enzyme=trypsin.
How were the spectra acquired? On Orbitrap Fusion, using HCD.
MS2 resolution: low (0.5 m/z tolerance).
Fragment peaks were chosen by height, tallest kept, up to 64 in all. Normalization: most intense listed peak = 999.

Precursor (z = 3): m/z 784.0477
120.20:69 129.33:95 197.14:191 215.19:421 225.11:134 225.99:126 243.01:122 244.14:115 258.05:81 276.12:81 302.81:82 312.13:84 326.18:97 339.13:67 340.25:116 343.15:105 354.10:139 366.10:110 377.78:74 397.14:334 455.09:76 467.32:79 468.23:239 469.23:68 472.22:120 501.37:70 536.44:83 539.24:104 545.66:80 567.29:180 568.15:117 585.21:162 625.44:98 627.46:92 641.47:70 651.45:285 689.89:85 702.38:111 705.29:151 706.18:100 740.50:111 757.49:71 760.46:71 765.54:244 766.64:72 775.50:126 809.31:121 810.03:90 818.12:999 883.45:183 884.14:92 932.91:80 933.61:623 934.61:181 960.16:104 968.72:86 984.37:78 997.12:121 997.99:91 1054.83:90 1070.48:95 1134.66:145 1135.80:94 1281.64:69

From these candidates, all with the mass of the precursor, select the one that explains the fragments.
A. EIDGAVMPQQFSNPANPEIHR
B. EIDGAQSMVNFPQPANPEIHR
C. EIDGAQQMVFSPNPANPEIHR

A, which is EIDGAVMPQQFSNPANPEIHR. Tally of matched b and y ions: 19 for A, 11 for B and 12 for C.

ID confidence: high, 99%
Annotation: 312.13 (y2), 651.45 (y5), 765.54 (y6), 933.61 (y8), 467.32 (y8++), 1134.66 (y10), 1281.64 (y11), 641.47 (y11++), 705.29 (y12++), 818.12 (y14++), 545.66 (y14+++), 883.45 (y15++), 932.91 (y16++), 968.72 (y17++), 997.12 (y18++), 1054.83 (y19++), 585.21 (b6), 536.44 (y4-H2O), 760.46 (y13-H2O++), 225.11 (b2-H2O), 340.25 (b3-H2O), 397.14 (b4-H2O), 468.23 (b5-H2O), 567.29 (b6-H2O), 215.19 (a2), 120.20 (immonium F), 469.23 (b5-H2O 13C), 766.64 (y6 13C), 934.61 (y8 13C), 1135.80 (y10 13C)